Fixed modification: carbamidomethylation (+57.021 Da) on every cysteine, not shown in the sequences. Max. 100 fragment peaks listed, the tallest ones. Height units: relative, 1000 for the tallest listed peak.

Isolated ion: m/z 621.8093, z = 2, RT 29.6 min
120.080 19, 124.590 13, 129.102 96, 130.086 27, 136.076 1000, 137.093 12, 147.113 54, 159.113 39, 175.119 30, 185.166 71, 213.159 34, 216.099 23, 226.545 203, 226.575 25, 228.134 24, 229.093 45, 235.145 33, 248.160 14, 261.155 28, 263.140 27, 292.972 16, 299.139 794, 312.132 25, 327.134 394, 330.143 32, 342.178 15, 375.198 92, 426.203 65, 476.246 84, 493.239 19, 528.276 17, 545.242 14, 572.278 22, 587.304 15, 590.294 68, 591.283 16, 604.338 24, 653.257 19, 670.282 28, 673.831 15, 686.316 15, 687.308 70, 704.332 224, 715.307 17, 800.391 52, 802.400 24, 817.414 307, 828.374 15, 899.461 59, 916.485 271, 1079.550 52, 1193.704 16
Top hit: YYVINNTNNK
ID confidence: 0.99
Elemental formula: C55H83N15O18; Calculated mass: 1241.6041 Da; Mass error: -0.0 ppm; Intensity explained: 87%; Cleavages seen: 9 of 9; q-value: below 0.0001; Organism: Fervidobacterium pennivorans
Ions assigned: 136.076 (imm. Y), 299.139 (a2), 327.134 (b2), 817.414 (y7), 916.485 (y8), 704.332 (y6), 129.102 (y1-H2O), 375.198 (y3), 476.246 (y4), 185.166 (internal VI-CO), 687.308 (y6-NH3), 590.294 (y5), 426.203 (b3), 899.461 (y8-NH3), 147.113 (y1), 800.391 (y7-NH3), 1079.550 (y9), 229.093 (internal NN), 213.159 (internal VI), 235.145 (internal YV-CO), 330.143 (internal NNT), 261.155 (y2), 130.086 (y1-NH3), 263.140 (internal YV), 312.132 (internal NNT-H2O), 228.134 (internal IN), 216.099 (internal NT), 572.278 (y5-H2O), 686.316 (y6-H2O), 342.178 (internal INN)

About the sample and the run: organism=Fervidobacterium pennivorans DSM 9078. Conditions of this sample: strain: DSM 9078; genome: CP003260. The digest was prepared with trypsin. Spectra were acquired on Orbitrap Exploris 480.